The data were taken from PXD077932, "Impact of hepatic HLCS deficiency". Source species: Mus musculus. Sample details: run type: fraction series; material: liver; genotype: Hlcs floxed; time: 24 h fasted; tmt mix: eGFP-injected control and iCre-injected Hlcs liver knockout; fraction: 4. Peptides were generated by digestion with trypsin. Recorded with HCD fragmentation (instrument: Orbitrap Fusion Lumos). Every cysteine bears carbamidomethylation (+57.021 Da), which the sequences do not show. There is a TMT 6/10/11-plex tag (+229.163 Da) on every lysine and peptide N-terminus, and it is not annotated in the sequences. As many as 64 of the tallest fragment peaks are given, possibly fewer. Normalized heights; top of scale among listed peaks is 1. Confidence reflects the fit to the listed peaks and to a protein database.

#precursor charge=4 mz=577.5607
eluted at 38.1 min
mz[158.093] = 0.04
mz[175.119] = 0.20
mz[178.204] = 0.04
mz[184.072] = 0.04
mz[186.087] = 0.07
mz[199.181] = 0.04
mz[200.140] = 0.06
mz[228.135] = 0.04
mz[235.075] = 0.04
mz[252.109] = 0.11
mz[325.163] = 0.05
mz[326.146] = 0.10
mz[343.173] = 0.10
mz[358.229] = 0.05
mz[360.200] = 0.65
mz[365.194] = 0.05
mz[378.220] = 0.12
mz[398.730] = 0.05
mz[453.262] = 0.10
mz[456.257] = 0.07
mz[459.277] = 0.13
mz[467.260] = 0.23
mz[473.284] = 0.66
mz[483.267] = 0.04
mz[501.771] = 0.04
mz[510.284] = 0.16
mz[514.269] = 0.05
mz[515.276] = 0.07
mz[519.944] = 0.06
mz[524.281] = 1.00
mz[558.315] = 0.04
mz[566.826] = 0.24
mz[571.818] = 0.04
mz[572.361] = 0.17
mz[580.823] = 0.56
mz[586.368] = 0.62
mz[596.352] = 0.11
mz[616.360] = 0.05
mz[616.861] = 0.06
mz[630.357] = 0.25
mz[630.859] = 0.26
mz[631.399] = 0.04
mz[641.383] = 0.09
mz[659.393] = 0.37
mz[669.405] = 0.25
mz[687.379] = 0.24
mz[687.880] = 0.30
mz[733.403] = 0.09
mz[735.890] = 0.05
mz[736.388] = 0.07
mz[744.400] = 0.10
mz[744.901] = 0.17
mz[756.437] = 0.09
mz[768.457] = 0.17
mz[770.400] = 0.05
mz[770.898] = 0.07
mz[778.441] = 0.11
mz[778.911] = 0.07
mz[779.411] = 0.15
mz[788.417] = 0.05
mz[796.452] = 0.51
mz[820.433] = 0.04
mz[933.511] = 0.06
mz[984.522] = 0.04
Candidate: GATLSHHNIVNNSM(ox)LIGQR
Confidence: 99%
Calculated monoisotopic mass: 2306.2116 Da
Precursor error: +0.9 ppm
Species: Mus musculus
Peak identities: 158.093: y1-NH3, 175.119: y1, 186.087: int. GQ, 200.140: int. NI-CO, 228.135: int. NI, 235.075: int. SM(ox), 252.109: int. HN, 343.173: y3-NH3, 358.229: b2, 360.200: y3, 365.194: int. HNI, 398.730: b6++, 456.257: y4-NH3, 459.277: b3, 467.260: b7++, 473.284: y4, 515.276: b8-H2O++, 524.281: b8++, 571.818: b9-H2O++, 572.361: b4, 580.823: b9++, 586.368: y5, 630.357: b10++, 630.859: b10++ isotope, 631.399: a5, 641.383: b5-H2O, 659.393: b5, 669.405: y6-CH4SO, 687.379: b11++, 687.880: b11++ isotope, 733.403: y6, 735.890: b12-NH3++, 736.388: b12-NH3++ isotope, 744.400: b12++, 744.901: b12++ isotope, 756.437: y7-CH4SO, 768.457: a6, 778.441: b6-H2O, 778.911: b13-H2O++, 779.411: b13-NH3++, 796.452: b6, 820.433: y7, 933.511: b7, 984.522: y9-CH4SO